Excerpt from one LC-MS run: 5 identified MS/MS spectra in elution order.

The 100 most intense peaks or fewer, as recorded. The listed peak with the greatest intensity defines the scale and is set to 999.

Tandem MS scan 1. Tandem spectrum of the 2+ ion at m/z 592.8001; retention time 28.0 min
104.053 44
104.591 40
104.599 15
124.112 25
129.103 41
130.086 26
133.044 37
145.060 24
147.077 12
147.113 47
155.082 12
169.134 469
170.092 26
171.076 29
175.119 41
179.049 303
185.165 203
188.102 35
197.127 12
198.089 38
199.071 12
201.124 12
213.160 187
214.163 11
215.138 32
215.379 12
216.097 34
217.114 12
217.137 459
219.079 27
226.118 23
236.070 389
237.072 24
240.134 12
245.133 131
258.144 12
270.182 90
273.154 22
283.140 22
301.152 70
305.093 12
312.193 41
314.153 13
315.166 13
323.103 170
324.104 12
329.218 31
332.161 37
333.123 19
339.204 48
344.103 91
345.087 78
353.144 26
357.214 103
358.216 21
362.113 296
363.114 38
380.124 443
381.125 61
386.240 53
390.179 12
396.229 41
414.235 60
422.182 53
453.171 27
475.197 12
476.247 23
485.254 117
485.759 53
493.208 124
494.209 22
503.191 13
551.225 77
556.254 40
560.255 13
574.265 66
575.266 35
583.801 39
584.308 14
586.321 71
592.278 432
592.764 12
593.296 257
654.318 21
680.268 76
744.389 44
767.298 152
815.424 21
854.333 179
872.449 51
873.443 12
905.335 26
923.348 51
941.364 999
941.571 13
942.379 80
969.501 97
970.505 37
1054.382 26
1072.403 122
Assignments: 485.254 (y11++), 969.501 (y11), 586.321 (y6), 485.759 (y11++ 13C), 872.449 (y10), 147.113 (y1), 744.389 (y8), 129.103 (y1-H2O), 198.089 (b2-H2O), 970.505 (y11 13C), 188.102 (a2), 216.097 (b2), 353.144 (b4-NH3), 130.086 (y1-NH3), 476.247 (y11-H2O++), 815.424 (y9), 199.071 (b2-NH3), 258.144 (y2-H2O)
Putative peptide: QSPGAGTPAAAEK
Probability correct: 90%
Error: +2.0 ppm
Likely also present: LMSSSEESC[+57.0215]R [z=2] - 175.119 (y1), 245.133 (b2), 332.161 (b3), 422.182 (y3), 551.225 (y4), 680.268 (y5), 767.298 (y6), 854.333 (y7), 941.364 (y8), 1072.403 (y9)

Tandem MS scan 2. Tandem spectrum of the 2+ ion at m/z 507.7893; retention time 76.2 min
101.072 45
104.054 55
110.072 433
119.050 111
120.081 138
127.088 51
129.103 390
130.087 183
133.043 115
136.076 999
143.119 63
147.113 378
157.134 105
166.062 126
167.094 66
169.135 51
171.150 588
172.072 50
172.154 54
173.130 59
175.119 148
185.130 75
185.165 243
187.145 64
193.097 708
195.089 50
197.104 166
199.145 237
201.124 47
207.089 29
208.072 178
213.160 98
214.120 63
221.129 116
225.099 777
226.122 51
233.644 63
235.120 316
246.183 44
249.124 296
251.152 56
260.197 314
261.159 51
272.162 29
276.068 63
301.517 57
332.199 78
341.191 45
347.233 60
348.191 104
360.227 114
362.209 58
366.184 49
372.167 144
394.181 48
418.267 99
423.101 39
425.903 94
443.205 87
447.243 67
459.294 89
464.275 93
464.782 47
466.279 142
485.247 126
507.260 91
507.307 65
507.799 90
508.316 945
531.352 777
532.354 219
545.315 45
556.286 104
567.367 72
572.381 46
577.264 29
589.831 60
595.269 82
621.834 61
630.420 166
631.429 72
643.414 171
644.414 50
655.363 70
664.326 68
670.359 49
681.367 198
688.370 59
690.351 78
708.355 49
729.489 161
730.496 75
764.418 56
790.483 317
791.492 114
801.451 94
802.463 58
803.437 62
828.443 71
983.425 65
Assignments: 225.099 (b2), 110.072 (imm(H)), 129.103 (y1-H2O), 147.113 (y1), 790.483 (y7), 130.087 (y1-NH3), 643.414 (y6), 197.104 (a2), 372.167 (b3), 120.081 (imm(F)), 791.492 (y7 13C), 360.227 (y3), 556.286 (b5), 464.275 (y8++), 459.294 (y4), 443.205 (b4), 332.199 (FAI internal), 655.363 (b6), 644.414 (y6 13C), 464.782 (y8++ 13C), 572.381 (y5), 246.183 (y2), 207.089 (b2-H2O)
Putative peptide: SHFAIVNVK
Probability correct: 99%
Error: -1.7 ppm | Organism: Gallus gallus

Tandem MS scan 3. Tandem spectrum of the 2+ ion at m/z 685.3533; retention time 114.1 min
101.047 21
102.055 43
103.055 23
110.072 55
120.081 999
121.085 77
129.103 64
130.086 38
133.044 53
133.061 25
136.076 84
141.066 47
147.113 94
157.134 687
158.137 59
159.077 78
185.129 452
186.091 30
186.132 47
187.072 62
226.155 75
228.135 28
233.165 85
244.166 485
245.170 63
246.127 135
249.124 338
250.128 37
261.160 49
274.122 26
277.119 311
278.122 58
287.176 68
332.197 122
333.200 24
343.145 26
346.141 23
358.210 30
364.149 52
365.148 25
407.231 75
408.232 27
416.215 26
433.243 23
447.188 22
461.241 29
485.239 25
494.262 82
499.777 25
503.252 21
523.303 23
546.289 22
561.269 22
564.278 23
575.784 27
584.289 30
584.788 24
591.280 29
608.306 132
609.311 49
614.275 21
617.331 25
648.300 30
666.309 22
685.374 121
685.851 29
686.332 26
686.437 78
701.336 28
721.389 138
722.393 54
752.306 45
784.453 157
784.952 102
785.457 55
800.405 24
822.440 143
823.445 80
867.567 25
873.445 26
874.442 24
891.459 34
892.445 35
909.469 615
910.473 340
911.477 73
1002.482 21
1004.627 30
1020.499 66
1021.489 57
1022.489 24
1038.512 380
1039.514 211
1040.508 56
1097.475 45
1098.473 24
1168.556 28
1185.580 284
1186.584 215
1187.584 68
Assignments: 120.081 (imm(F)), 157.134 (a2), 909.469 (y8), 244.166 (y2), 185.129 (b2), 1038.512 (y9), 910.473 (y8 13C), 249.124 (FE-CO internal), 277.119 (FE internal), 1185.580 (y10), 1186.584 (y10 13C), 1039.514 (y9 13C), 822.440 (y7), 721.389 (y6), 608.306 (y5), 332.197 (b3), 147.113 (y1), 233.165 (LF-CO internal), 136.076 (imm(Y)), 494.262 (y4), 823.445 (y7 13C), 121.085 (imm(F) 13C), 407.231 (y3), 226.155 (y2-H2O), 911.477 (y8 13C2), 1187.584 (y10 13C2), 1020.499 (y9-H2O), 129.103 (y1-H2O), 245.170 (y2 13C), 158.137 (a2 13C), 278.122 (FE internal 13C), 1021.489 (y9-NH3), 722.393 (y6 13C), 364.149 (FES internal), 261.160 (LF internal), 609.311 (y5 13C), 186.132 (b2 13C), 102.055 (imm(E)), 130.086 (y1-NH3), 250.128 (FE-CO internal 13C), 892.445 (y8-NH3), 891.459 (y8-H2O), 584.289 (y10-H2O++), 591.280 (y5-NH3), 461.241 (b4), 228.135 (LN internal), 1168.556 (y10-NH3), 408.232 (y3 13C), 416.215 (STLN internal), 365.148 (NSY internal), 333.200 (b3 13C), 584.788 (y10-H2O++ 13C), 1022.489 (y9-NH3 13C), 346.141 (FES-H2O internal), 433.243 (a4)
Putative peptide: ALFESTLNSYPK
Probability correct: 99%
Error: -0.4 ppm | Organism: Gallus gallus

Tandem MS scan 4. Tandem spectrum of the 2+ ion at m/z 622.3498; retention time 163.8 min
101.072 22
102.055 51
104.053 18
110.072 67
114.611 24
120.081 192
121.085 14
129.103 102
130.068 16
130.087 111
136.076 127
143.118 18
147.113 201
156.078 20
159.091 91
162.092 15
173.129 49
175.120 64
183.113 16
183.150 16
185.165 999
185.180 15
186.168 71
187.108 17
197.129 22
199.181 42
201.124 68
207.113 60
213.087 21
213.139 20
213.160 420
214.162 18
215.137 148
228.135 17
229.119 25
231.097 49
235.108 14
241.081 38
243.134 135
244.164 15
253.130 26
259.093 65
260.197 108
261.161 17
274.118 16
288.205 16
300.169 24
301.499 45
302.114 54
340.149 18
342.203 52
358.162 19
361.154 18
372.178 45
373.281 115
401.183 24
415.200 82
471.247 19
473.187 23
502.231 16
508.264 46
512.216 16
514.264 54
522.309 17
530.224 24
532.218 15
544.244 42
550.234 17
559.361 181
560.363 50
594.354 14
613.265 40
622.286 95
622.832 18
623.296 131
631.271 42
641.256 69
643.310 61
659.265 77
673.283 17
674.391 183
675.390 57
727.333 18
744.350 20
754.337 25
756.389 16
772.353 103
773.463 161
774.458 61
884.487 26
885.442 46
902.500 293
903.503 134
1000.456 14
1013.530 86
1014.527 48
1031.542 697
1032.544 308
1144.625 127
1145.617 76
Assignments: 185.165 (a2), 1031.542 (y8), 213.160 (b2), 1032.544 (y8 13C), 902.500 (y7), 147.113 (y1), 674.391 (y5), 559.361 (y4), 773.463 (y6), 243.134 (LE internal), 903.503 (y7 13C), 1144.625 (y9), 373.281 (y3), 130.087 (y1-NH3), 260.197 (y2), 129.103 (y1-H2O), 159.091 (imm(W)), 1013.530 (y8-H2O), 415.200 (DWL internal), 186.168 (a2 13C), 201.124 (EV-CO internal), 259.093 (EE internal), 675.390 (y5 13C), 514.264 (VDWL internal), 302.114 (DW internal), 342.203 (b3), 102.055 (imm(E)), 560.363 (y4 13C), 231.097 (EE-CO internal), 1014.527 (y8-H2O 13C), 372.178 (LEE internal), 241.081 (EE-H2O internal), 884.487 (y7-H2O), 229.119 (EV internal), 300.169 (WL internal), 401.183 (VDW internal), 530.224 (EVDW internal), 473.187 (EEVD internal), 471.247 (b4), 358.162 (EEV internal), 340.149 (EEV-H2O internal), 214.162 (b2 13C), 274.118 (DW-CO internal)
Putative peptide: VLEEVDWLIK
Probability correct: 99%
Error: -0.8 ppm | Organism: Gallus gallus

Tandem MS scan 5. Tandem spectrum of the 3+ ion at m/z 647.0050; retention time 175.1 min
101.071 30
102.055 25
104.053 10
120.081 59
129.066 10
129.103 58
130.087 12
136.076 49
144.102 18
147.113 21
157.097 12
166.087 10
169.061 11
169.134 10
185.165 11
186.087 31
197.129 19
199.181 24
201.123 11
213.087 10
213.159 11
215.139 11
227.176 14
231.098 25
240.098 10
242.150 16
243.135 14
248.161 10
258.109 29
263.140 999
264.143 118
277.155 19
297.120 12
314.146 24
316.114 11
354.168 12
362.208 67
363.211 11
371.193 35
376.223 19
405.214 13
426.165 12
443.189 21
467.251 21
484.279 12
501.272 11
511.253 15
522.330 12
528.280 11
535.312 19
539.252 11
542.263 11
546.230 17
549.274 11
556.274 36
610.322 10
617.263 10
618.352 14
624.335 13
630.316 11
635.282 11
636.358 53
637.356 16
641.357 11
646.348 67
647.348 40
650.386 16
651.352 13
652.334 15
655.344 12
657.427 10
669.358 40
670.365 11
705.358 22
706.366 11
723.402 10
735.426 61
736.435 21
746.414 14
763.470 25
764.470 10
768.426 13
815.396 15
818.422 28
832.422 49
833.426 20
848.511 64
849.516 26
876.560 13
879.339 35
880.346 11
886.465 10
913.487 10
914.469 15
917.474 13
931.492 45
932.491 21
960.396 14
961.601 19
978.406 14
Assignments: 848.511 (y8), 735.426 (y7), 129.103 (y1-H2O), 636.358 (y6), 879.339 (b8), 849.516 (y8 13C), 102.055 (a1), 147.113 (y1), 736.435 (y7 13C), 535.312 (y5), 961.601 (y9), 546.230 (b5-H2O), 637.356 (y6 13C), 618.352 (y6-H2O), 960.396 (b9-H2O), 978.406 (b9), 522.330 (y10-NH3++), 130.087 (y1-NH3), 880.346 (b8 13C), 635.282 (b6), 248.161 (y2), 104.053 (imm(M)), 617.263 (b6-H2O), 213.087 (b2-CH4SO)
Putative peptide: EM[+15.9949]SSIAEDVIIVTSSLTK
Probability correct: 99%
Error: +3.3 ppm

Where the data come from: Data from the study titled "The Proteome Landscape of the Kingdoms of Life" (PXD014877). Sample details: organism: Gallus gallus; fraction: high-pH fraction 7. The digestion used trypsin. Instrument: Q Exactive; fragmentation: HCD.